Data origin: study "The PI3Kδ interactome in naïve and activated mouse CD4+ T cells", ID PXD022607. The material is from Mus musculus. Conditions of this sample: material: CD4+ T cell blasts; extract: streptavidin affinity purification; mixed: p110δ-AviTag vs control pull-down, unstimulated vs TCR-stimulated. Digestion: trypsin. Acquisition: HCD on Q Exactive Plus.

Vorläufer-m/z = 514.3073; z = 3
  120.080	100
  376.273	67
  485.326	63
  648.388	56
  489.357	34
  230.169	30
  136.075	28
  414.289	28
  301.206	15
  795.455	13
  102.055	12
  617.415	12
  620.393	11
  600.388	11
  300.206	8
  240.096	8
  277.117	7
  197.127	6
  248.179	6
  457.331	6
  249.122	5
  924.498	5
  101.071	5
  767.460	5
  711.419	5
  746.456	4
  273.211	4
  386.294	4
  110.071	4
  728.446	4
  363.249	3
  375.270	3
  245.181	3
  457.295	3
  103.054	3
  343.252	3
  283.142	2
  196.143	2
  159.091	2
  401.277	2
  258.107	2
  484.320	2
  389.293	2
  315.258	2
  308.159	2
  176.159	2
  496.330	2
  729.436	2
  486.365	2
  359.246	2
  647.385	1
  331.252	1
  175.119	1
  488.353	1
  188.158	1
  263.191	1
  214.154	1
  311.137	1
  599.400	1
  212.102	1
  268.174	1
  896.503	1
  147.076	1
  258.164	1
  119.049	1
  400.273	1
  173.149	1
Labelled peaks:
101.071 → Imm-Q
102.055 → Imm-E
120.080 → Imm-F
136.075 → Imm-Y
230.169 → tag ion
240.096 → internal EQ-H2O
245.181 → y2^2
249.122 → internal FE-CO
258.107 → internal EQ
273.211 → a1
277.117 → internal FE
283.142 → internal YF-CO
301.206 → b1
311.137 → internal YF
359.246 → y1-NH3
376.273 → y1
386.294 → a2
414.289 → b2
457.331 → a3
485.326 → b3
489.357 → y2
599.400 → y3-H2O
600.388 → y3-NH3
617.415 → y3
620.393 → a4
648.388 → b4
728.446 → y4-H2O
729.436 → y4-NH3
746.456 → y4
767.460 → a5
795.455 → b5
896.503 → a6
924.498 → b6
Putative IDs:
1. [TMT6plex]-ALAYFEQLK[TMT6plex] (confident)
Elemental formula: C68[13C]8H119N13[15N]2O18
Calculated monoisotopic mass: 1539.9067 Da
Intensity explained: 87%
Backbone bonds with an ion: 8 of 8
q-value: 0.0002
Protein's organism: Mus musculus
Observed mass: 1539.900 Da
Order not fixed by the main ion series: none